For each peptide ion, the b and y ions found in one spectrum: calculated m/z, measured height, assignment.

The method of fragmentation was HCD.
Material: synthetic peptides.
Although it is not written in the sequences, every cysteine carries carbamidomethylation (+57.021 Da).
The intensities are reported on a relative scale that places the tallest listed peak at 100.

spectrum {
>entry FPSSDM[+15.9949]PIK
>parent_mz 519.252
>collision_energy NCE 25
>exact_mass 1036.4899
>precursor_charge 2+
No.	m/e	Int.	annotation
1	147.113	5	y1
2	245.128	14	b2
3	332.160	2	b3
4	357.250	3	y3
5	397.192	2	y7^2
6	445.718	100	y8^2
7	504.285	4	y4
8	534.219	2	b5
9	619.312	2	y5
10	681.255	2	b6
11	706.344	6	y6
12	793.376	37	y7
13	890.429	11	y8
14	891.392	4	b8
}

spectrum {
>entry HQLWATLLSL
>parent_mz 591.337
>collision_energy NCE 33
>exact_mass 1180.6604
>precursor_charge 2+
No.	m/e	Int.	annotation
1	110.071	12	imm. H
2	132.102	30	y1
3	219.134	100	y2
4	266.125	28	b2
5	318.666	2	b5^2
6	332.218	6	y3
7	369.190	9	b6^2
8	379.209	22	b3
9	425.732	1	b7^2
10	525.790	4	b9^2
11	565.288	19	b4
12	636.325	29	b5
13	737.373	67	b6
14	850.457	85	b7
15	963.541	19	b8
16	1050.573	3	b9
}

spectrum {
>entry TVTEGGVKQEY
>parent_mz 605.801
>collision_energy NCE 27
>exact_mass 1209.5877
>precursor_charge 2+
No.	m/e	Int.	annotation
1	182.081	36	y1
2	201.123	92	b2
3	302.171	22	b3
4	311.124	4	y2
5	431.214	5	b4
6	439.182	6	y3
7	450.743	2	b9^2
8	488.235	4	b5
9	505.743	20	y9^2
10	515.264	6	b10^2
11	545.257	3	b6
12	555.277	2	y10^2
13	567.277	29	y4
14	644.325	5	b7
15	666.346	5	y5
16	723.367	13	y6
17	772.420	3	b8
18	780.389	67	y7
19	900.479	12	b9
20	909.431	22	y8
21	1010.479	100	y9
22	1029.521	17	b10
}

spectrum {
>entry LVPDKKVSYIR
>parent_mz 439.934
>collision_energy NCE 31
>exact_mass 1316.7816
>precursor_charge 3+
No.	m/e	Int.	annotation
1	175.119	6	y1
2	213.160	14	b2
3	288.203	2	y2
4	383.235	3	y6^2
5	447.282	35	y7^2
6	451.266	6	y3
7	504.795	16	y8^2
8	538.298	21	y4
9	553.322	100	y9^2
10	602.856	3	y10^2
11	637.367	26	y5
12	765.462	18	y6
13	893.557	5	y7
14	1008.584	3	y8
}

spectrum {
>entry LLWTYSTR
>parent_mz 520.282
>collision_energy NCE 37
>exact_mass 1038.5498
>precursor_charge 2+
No.	m/e	Int.	annotation
1	175.119	11	y1
2	227.175	12	b2
3	276.167	4	y2
4	363.199	14	y3
5	526.262	32	y4
6	627.310	63	y5
7	813.389	100	y6
8	926.473	14	y7
}

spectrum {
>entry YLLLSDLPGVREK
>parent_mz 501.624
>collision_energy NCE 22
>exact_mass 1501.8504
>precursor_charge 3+
No.	m/e	Int.	annotation
1	277.155	22	b2
2	343.203	3	y6^2
3	390.239	5	b3
4	399.745	3	y7^2
5	457.259	1	y8^2
6	500.775	12	y9^2
7	557.317	24	y10^2
8	613.859	100	y11^2
9	614.358	72	b11^2
10	670.401	11	y12^2
11	685.399	6	y6
12	705.382	2	b6
13	798.483	1	y7
14	1000.542	1	y9
}

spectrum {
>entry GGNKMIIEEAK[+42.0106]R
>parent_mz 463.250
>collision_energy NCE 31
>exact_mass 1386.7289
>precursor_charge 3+
No.	m/e	Int.	annotation
1	115.050	3	b2
2	175.119	29	y1
3	345.224	12	y2
4	357.188	15	b4
5	416.262	48	y3
6	488.229	30	b5
7	545.304	66	y4
8	601.313	80	b6
9	637.350	3	y10^2
10	674.347	100	y5
11	714.397	18	b7
12	787.431	13	y6
}

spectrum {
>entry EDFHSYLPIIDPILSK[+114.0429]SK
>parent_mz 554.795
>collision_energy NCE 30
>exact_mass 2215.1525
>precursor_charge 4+
No.	m/e	Int.	annotation
1	147.113	2	y1
2	234.145	9	y2
3	282.161	2	y4^2
4	338.703	8	y5^2
5	390.153	1	b6^2
6	443.771	28	y7^2
7	446.695	4	b7^2
8	476.283	14	y3
9	495.222	32	b8^2
10	501.285	4	y8^2
11	529.204	3	b4
12	551.764	10	b9^2
13	557.827	2	y9^2
14	563.315	69	y4
15	608.306	4	b10^2
16	614.369	1	y10^2
17	616.236	6	b5
18	662.895	24	y11^2
19	665.819	7	b11^2
20	676.399	100	y5
21	714.346	5	b12^2
22	779.299	18	b6
23	789.483	7	y6
24	886.536	28	y7
25	892.384	44	b7
26	989.436	1	b8
27	1001.563	14	y8
28	1102.520	15	b9
29	1114.647	12	y9
30	1215.604	2	b10
31	1330.631	7	b11
}

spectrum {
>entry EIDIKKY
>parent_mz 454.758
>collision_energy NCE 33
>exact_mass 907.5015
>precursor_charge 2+
No.	m/e	Int.	annotation
1	182.081	93	y1
2	243.134	10	b2
3	276.181	23	y4^2
4	310.176	100	y2
5	333.695	24	y5^2
6	358.161	11	b3
7	364.221	14	b6^2
8	390.237	13	y6^2
9	438.271	75	y3
10	551.355	30	y4
11	666.382	87	y5
12	727.435	33	b6
}

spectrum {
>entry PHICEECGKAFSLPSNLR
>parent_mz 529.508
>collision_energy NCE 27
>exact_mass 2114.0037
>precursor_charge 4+
No.	m/e	Int.	annotation
1	235.119	9	b2
2	293.669	93	y5^2
3	348.203	2	b3
4	383.663	3	b6^2
5	402.246	6	y3
6	472.873	1	b12^3
7	489.278	29	y4
8	508.234	3	b4
9	556.237	2	b9^2
10	586.331	100	y5
11	591.755	7	b10^2
12	637.276	6	b5
13	665.289	8	b11^2
14	675.353	1	y12^2
15	708.805	58	b12^2
16	765.347	24	b13^2
17	766.319	10	b6
18	926.349	6	b7
19	983.371	5	b8
20	1111.466	1	b9
21	1182.503	2	b10
}

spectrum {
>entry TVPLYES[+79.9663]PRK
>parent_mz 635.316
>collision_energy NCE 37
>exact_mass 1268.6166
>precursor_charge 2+
No.	m/e	Int.	annotation
1	147.113	10	y1
2	201.123	28	b2
3	303.214	14	y2
4	400.267	100	y3
5	430.189	3	y6^2
6	535.258	13	y8^2
7	567.265	8	y4
8	696.308	3	y5
9	859.371	48	y6
10	1069.508	17	y8
}

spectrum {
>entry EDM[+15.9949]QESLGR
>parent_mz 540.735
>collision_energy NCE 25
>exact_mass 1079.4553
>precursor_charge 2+
No.	m/e	Int.	annotation
1	175.119	7	y1
2	232.140	75	y2
3	245.077	4	b2
4	345.182	2	y6^2
5	345.224	32	y3
6	392.112	8	b3
7	418.700	41	y7^2
8	432.257	100	y4
9	476.214	11	y8^2
10	520.171	3	b4
11	561.299	63	y5
12	649.213	5	b5
13	689.358	49	y6
14	836.393	8	y7
15	951.420	1	y8
}

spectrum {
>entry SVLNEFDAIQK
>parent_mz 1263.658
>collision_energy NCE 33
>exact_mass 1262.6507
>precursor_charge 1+
No.	m/e	Int.	annotation
1	147.113	4	y1
2	187.108	18	b2
3	275.171	36	y2
4	300.192	16	b3
5	388.255	34	y3
6	414.235	18	b4
7	459.293	100	y4
8	543.277	63	b5
9	574.320	57	y5
10	721.388	57	y6
11	805.373	43	b7
12	850.430	25	y7
13	876.410	61	b8
14	964.473	21	y8
15	989.494	22	b9
16	1077.557	25	y9
}

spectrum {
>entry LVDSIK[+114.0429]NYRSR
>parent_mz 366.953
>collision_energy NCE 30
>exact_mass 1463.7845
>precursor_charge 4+
No.	m/e	Int.	annotation
1	175.119	9	y1
2	213.160	13	b2
3	262.151	6	y2
4	291.161	6	y4^2
5	328.187	4	b3
6	348.183	35	y5^2
7	350.865	3	y7^3
8	379.876	3	y8^3
9	415.219	3	b4
10	418.218	2	y9^3
11	451.241	1	y10^3
12	469.252	75	y6^2
13	525.794	42	y7^2
14	569.310	90	y8^2
15	581.315	3	y4
16	626.823	100	y9^2
17	695.358	3	y5
}